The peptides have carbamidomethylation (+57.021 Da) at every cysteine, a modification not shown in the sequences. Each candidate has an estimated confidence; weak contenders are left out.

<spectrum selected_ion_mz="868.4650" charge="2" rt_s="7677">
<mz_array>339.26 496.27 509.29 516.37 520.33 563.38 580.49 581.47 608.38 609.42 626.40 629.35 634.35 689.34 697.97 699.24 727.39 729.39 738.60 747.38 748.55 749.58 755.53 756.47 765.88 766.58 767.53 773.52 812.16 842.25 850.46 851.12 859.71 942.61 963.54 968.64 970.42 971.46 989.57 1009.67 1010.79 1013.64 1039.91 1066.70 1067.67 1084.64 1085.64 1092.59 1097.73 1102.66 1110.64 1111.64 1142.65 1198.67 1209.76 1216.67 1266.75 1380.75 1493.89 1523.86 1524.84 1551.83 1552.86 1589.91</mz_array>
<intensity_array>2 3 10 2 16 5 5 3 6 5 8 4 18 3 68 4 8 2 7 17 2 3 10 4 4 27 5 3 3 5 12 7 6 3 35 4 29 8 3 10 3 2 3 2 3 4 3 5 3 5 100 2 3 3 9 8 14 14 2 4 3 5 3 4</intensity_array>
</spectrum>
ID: ELINGVFTDINPYIK
Posterior probability: 0.99
Competing matches: none found
Calculated mass: 1734.9192 Da
Precursor error: -2.2 ppm
Protein match: ATP synthase subunit delta (atpH, A6QIV0)
Protein's organism: Staphylococcus aureus
Order taken from the database: E1-L2, T8-D9, P12-K15
Identified fragments:
- 520.33: y4
- 634.35: y5
- 747.38: y6
- 963.54: y8
- 1110.64: y9
- 1209.76: y10
- 1266.75: y11
- 1380.75: y12
- 1493.89: y13
- 626.40: b6
- 773.52: b7
- 989.57: b9
- 1102.66: b10
- 1216.67: b11
- 729.39: y6-H2O
- 1092.59: y9-H2O
- 339.26: b3-NH3
- 509.29: b5-H2O
- 608.38: b6-H2O
- 755.53: b7-H2O
- 1084.64: b10-H2O
- 1198.67: b11-H2O
- 748.55: y6 iso1
- 1111.64: y9 iso1

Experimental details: This sample is of Staphylococcus aureus subsp. aureus str. Newman origin. The study examines how a T-box riboswitch and RNase III/RNase J-mediated RNA decay control the methionine biosynthesis operon metICFE-mdh in Staphylococcus aureus. For proteomics, bacteria grown in chemically defined medium without methionine were given methionine and sampled over time, both for label-free protein quantification and for protein half-life determination by a SILAC-style heavy/light arginine and lysine medium switch. The enzyme used for digestion was trypsin. Fragmentation used: CID. Fragment tolerance: 0.5 m/z.